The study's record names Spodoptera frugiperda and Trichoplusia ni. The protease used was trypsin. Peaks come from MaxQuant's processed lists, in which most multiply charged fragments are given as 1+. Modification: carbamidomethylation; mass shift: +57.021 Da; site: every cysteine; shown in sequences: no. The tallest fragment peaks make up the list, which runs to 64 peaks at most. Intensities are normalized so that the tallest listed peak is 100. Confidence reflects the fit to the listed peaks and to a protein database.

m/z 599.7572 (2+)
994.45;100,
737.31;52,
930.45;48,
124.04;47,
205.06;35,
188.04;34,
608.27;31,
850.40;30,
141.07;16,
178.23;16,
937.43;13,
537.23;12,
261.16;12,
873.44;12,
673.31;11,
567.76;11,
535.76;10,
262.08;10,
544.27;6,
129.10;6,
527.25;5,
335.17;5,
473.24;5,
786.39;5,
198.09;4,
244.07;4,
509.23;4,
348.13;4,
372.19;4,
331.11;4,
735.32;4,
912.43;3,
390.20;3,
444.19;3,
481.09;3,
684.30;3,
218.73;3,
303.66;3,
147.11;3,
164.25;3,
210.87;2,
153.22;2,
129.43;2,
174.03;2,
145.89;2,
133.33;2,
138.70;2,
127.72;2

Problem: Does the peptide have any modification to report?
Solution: Modified: yes (oxidation on M2 and oxidation on M8).

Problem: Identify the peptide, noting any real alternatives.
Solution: GM[Oxidation]GSLEAM[Oxidation]ENK (firm)

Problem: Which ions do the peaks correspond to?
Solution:
  147.11 y1+
  261.16 y2+
  390.20 y3+
  537.23 y4+
  608.27 y5+
  737.31 y6+
  850.40 y7+
  937.43 y8+
  994.45 y9+
  205.06 b2+
  262.08 b3+
  129.10 y1-H2O+
  372.19 y3-H2O+
  473.24 y4-CH4SO+
  544.27 y5-CH4SO+
  673.31 y6-CH4SO+
  873.44 y8-CH4SO+
  930.45 y9-CH4SO+
  141.07 b2-CH4SO+
  198.09 b3-CH4SO+
  244.07 b3-H2O+
  331.11 b4-H2O+
  444.19 b5-H2O+
  567.76 precursor-CH4SO++

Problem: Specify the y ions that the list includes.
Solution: y1, y2, y3, y4, y5, y6, y7, y8 and y9.

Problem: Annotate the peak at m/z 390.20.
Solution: The annotation at m/z 390.20 is y3+, which stands for the last 3 residues (ENK), charge 1+.

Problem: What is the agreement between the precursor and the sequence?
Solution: We calculate m/z 599.7576, so the error is -0.6 ppm.